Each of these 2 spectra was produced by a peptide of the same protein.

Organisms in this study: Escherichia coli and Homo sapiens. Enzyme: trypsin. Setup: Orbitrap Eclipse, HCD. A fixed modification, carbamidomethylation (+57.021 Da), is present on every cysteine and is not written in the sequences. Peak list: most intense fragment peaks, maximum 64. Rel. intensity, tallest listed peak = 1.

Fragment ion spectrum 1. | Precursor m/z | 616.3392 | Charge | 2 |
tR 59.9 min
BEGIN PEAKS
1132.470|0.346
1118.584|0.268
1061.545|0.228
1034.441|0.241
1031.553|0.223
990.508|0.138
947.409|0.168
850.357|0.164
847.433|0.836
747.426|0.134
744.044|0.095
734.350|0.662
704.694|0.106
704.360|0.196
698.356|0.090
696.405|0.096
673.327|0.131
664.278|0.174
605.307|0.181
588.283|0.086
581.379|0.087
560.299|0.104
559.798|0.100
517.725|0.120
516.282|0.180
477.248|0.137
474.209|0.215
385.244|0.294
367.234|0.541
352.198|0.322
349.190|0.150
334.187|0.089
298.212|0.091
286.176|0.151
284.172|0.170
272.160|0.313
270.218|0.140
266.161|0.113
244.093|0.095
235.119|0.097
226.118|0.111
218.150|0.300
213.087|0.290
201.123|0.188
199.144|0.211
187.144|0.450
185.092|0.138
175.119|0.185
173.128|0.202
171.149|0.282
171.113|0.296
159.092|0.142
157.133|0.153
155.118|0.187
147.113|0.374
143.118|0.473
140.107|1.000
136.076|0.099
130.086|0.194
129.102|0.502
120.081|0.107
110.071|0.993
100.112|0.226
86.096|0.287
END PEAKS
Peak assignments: y1 147.113, y2 218.150, y3 349.190, y4 477.248, y5 605.307, y6 734.350, y7 847.433, y8 1031.553, y8(2+) 516.282, y9 1118.584, y9(2+) 559.798, b2 201.123, b3 385.244, y1-18 129.102, y1-17 130.086, y5-17 588.283, b3-18 367.234, a2 173.128, Imm-L/I 86.096, y9(2+)+i 560.299
Ranked matches: {"ISK(+56.03)LEQQMAK": "90%"}

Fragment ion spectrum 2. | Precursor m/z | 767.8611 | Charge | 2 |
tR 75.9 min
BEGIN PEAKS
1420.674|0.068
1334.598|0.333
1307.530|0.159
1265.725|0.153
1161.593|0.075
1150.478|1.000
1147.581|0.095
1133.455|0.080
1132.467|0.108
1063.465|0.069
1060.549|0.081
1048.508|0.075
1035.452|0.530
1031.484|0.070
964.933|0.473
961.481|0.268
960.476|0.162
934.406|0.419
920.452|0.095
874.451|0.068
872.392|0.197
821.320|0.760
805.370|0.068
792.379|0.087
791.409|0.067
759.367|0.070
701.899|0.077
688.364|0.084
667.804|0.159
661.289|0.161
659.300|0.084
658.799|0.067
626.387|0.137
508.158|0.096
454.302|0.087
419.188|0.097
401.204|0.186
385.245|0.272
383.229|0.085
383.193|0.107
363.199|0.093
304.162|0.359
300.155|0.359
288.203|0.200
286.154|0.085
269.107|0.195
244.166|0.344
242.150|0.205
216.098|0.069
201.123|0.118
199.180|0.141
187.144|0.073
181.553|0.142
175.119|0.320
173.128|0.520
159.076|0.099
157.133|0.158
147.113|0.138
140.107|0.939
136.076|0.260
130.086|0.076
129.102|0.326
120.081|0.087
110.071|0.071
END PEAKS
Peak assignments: y1 175.119, y2 304.162, y3 419.188, y5 661.289, y6 821.320, y7 934.406, y8 1035.452, y9 1150.478, y10 1334.598, y10(2+) 667.804, b2 201.123, b3 385.245, y2-18 286.154, y9-18 1132.467, y9-17 1133.455, y10-18(2+) 658.799, a2 173.128, int. K(+56.03)D 300.155, int. K(+56.03)DT-18 383.193, int. K(+56.03)DT 401.204, y10-18(2+)+i 659.300
Ranked matches: {"SIK(+56.03)DTICNQDER": "90%"}

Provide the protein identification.
Coronin-1C (CORO1C, Q9ULV4, Homo sapiens).

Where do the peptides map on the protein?
SIKDTICNQDER (450-461), ISKLEQQMAK (462-471).

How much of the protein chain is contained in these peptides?
They account for 22 of the protein's 474 residues (5%).